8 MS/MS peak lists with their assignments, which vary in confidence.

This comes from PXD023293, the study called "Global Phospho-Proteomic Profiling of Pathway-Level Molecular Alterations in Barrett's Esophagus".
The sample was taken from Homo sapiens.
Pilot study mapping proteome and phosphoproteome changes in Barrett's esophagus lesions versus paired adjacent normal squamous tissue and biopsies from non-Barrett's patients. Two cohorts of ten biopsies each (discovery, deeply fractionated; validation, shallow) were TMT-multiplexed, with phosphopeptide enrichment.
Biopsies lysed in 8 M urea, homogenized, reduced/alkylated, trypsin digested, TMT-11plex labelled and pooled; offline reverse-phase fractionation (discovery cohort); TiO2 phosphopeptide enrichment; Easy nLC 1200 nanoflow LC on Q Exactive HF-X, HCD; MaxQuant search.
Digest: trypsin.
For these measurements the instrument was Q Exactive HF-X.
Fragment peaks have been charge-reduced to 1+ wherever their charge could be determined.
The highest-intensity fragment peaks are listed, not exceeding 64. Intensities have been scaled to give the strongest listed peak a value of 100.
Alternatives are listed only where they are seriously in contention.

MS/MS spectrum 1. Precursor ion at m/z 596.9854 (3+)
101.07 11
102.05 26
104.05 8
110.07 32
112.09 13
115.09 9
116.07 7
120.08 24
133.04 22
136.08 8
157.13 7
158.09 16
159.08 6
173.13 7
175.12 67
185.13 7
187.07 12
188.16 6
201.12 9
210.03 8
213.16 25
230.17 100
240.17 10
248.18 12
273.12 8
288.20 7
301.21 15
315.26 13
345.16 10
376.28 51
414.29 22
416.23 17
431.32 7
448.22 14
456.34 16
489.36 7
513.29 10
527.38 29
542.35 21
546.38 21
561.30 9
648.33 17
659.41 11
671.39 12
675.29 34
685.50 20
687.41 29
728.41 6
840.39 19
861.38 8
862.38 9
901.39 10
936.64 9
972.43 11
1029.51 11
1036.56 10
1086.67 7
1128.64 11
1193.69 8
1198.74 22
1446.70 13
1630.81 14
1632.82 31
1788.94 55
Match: (tmt)-LLAC(cam)IASRPGQ(deam)C(cam)GR - fair, 75%
Assignments: {"imm R-NH3": 112.09, "imm C(cam)": 133.04, "y1-NH3": 158.09, "y1": 175.12, "cleaved tag": 230.17, "a1": 315.26, "int(LAC(cam))": 345.16, "b2": 456.34, "b3": 527.38, "a4": 659.41, "y6": 675.29, "b4": 687.41, "y8-NH3": 901.39, "y9-NH3": 972.43, "b9-H2O": 1193.69, "y13": 1446.70, "parent": 1788.94}

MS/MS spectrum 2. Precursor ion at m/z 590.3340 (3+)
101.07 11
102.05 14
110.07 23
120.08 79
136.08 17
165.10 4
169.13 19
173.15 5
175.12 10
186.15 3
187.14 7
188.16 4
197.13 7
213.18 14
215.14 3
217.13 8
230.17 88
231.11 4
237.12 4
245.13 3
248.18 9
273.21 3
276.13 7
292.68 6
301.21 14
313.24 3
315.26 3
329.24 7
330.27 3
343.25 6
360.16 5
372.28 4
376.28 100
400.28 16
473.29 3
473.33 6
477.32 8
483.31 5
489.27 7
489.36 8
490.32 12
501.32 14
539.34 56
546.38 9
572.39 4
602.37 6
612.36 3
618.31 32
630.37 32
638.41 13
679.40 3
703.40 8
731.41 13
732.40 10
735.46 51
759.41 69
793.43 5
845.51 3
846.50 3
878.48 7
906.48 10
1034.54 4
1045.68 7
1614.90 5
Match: (tmt)-AVTEEFQPVYK(tmt) - firm, 99%
Share of listed intensity explained: 72%
Bonds covered: 10 of 10
From protein: Integrin beta-1 (ITGB1, P05556)
Protein's organism: Homo sapiens
Termini: one end was not made by the enzyme
Assignments: {"imm Q": 101.07, "imm E": 102.05, "imm F": 120.08, "imm Y": 136.08, "int(PV-CO)": 169.13, "int(PV)": 197.13, "cleaved tag": 230.17, "a1": 273.21, "int(FQ)": 276.13, "b1": 301.21, "a2": 372.28, "y1": 376.28, "b2": 400.28, "a3": 473.33, "b3-H2O": 483.31, "b3": 501.32, "y2": 539.34, "a4": 602.37, "b4-H2O": 612.36, "b4": 630.37, "y3": 638.41, "a5": 731.41, "y4": 735.46, "b5": 759.41, "y5-NH3": 846.50, "a6": 878.48, "b6": 906.48, "b7": 1034.54}

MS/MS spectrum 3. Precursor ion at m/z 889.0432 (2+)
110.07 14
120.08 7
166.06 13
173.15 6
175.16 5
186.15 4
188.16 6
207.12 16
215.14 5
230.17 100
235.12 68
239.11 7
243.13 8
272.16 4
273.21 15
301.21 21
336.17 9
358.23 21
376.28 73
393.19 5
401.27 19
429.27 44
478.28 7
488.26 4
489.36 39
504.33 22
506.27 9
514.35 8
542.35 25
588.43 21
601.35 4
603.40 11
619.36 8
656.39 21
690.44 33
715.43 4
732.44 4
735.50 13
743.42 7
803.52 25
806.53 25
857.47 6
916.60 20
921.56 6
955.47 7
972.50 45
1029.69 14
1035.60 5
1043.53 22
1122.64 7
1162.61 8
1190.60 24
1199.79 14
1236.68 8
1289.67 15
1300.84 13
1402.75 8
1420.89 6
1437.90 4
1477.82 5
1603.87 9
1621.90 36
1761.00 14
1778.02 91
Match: IEPHTGLLLLSVQK(tmt) - firm, 99%
Share of listed intensity explained: 34%
Bonds covered: 11 of 13
From protein: Desmoplakin (DSP, P15924)
Protein's organism: Homo sapiens
Assignments: {"imm H": 110.07, "a2": 215.14, "cleaved tag": 230.17, "b2": 243.13, "int(TGL)": 272.16, "int(PHT)": 336.17, "y1": 376.28, "int(PHTG)": 393.19, "y2": 504.33, "int(PHTGL)": 506.27, "y3": 603.40, "int(PHTGLL)": 619.36, "y4": 690.44, "y5": 803.52, "y6": 916.60, "y7": 1029.69, "y9": 1199.79, "y10": 1300.84, "y11": 1437.90}

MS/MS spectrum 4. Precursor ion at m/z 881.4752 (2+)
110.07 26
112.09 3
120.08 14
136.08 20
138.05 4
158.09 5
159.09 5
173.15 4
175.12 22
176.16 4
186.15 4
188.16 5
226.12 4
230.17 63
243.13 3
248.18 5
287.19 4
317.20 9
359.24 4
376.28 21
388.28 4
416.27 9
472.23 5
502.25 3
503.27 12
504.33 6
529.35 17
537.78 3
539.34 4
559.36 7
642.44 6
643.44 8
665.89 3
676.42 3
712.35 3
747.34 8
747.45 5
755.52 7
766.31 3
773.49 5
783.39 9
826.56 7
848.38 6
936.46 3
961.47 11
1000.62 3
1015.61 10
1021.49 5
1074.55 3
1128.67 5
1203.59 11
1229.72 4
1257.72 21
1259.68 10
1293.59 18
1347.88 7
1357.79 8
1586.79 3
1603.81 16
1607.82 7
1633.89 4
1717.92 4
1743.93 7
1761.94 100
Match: (tmt)-GTDEDTLIEILASR - firm, 99%
Share of listed intensity explained: 43%
Bonds covered: 8 of 13
From protein: Annexin A1 (ANXA1, P04083)
Protein's organism: Homo sapiens
Termini: one end was not made by the enzyme
Assignments: {"imm R-NH3": 112.09, "y1-NH3": 158.09, "y1": 175.12, "cleaved tag": 230.17, "b1": 287.19, "b3": 503.27, "y5": 559.36, "b5": 747.34, "b6": 848.38, "b7": 961.47, "y9": 1015.61, "b8": 1074.55, "b9": 1203.59, "y11": 1259.68, "parent": 1761.94}

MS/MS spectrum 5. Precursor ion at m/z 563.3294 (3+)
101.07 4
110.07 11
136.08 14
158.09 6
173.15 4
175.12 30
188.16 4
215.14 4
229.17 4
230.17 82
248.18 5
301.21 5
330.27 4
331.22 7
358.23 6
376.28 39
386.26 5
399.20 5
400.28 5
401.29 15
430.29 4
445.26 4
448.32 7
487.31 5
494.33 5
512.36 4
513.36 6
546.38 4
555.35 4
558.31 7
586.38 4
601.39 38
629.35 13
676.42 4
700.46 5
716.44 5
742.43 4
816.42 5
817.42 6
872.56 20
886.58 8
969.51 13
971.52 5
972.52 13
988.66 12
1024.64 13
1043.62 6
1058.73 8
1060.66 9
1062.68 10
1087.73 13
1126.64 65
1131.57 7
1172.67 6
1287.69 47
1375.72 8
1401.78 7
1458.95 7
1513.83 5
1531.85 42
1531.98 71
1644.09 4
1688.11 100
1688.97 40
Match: (tmt)-GK(tmt)LDGNQ(deam)DLIR - good, 85%; (tmt)-GK(tmt)LDGN(deam)QDLIR - speculative, 10%
Share of listed intensity explained: 24%
Bonds covered: 6 of 10
From protein: Isocitrate dehydrogenase [NADP], mitochondrial (IDH2, P48735)
Protein's organism: Homo sapiens
Assignments under the best match: {"y1-NH3": 158.09, "y1": 175.12, "cleaved tag": 230.17, "y3": 401.29, "y7": 816.42, "b4": 872.56, "b6": 1043.62, "b7": 1172.67, "b8": 1287.69, "y10": 1401.78}

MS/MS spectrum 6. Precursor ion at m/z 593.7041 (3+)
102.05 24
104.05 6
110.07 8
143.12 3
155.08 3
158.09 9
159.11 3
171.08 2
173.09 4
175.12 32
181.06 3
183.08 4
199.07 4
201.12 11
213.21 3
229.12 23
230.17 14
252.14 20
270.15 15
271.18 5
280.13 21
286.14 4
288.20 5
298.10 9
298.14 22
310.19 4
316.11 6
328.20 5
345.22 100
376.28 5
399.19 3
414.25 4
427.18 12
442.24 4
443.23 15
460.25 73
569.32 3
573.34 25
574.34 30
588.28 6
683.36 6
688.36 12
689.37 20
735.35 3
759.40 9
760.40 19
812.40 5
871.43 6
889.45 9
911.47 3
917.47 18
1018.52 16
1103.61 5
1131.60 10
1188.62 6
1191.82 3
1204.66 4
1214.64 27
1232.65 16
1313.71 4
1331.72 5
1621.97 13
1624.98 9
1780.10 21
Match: (tmt)-ENDFVVLK(tmt)K(tmt) - speculative, 30%
Assignments: {"imm E": 102.05, "cleaved tag": 230.17, "y1": 376.28, "b3": 588.28, "b4": 735.35, "y6": 1191.82}

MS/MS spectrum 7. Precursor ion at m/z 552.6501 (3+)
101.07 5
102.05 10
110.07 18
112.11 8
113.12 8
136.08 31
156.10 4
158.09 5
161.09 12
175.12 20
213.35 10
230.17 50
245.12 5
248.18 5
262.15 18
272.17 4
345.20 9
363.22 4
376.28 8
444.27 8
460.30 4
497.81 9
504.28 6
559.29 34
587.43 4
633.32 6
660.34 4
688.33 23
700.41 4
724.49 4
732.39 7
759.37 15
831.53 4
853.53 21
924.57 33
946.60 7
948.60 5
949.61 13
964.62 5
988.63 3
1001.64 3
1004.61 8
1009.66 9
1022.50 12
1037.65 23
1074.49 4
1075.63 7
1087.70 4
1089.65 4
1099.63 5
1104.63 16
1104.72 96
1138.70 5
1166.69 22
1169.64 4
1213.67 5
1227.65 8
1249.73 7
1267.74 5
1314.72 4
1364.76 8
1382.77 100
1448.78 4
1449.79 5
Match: (tmt)-K(tmt)HEAIETDIAA - firm, 99%
Share of listed intensity explained: 40%
Bonds covered: 9 of 10
From protein: Spectrin beta chain, non-erythrocytic 1 (SPTBN1, Q01082)
Protein's organism: Homo sapiens
Termini: one end was not made by the enzyme
Assignments: {"imm E": 102.05, "imm H": 110.07, "y2": 161.09, "cleaved tag": 230.17, "b1": 587.43, "b2": 724.49, "b3": 853.53, "b4": 924.57, "a5": 1009.66, "b5": 1037.65, "a6": 1138.70, "b6": 1166.69, "b7-H2O": 1249.73, "b7": 1267.74, "b8-H2O": 1364.76, "b8": 1382.77}

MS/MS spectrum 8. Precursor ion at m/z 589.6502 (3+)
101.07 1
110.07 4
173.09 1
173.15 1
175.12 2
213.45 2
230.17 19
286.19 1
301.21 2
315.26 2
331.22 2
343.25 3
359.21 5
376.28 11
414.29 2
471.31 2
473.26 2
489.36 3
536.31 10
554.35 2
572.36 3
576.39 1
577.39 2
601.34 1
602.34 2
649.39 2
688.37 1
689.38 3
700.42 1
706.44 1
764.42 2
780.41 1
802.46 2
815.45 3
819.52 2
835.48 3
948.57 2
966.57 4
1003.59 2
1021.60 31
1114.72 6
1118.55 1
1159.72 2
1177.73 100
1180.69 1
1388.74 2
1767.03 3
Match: (tmt)-ALGTQDSTDIC(cam)K(tmt) - firm, 99%
Share of listed intensity explained: 23%
Bonds covered: 10 of 11
From protein: Sorting nexin-6 (SNX6, Q9UNH7)
Protein's organism: Homo sapiens
Termini: one end was not made by the enzyme
Assignments: {"imm Q": 101.07, "cleaved tag": 230.17, "b1": 301.21, "y1": 376.28, "b2": 414.29, "b3": 471.31, "y2": 536.31, "b4-H2O": 554.35, "b4": 572.36, "y3": 649.39, "b5": 700.42, "y4": 764.42, "b6": 815.45, "b9": 1118.55}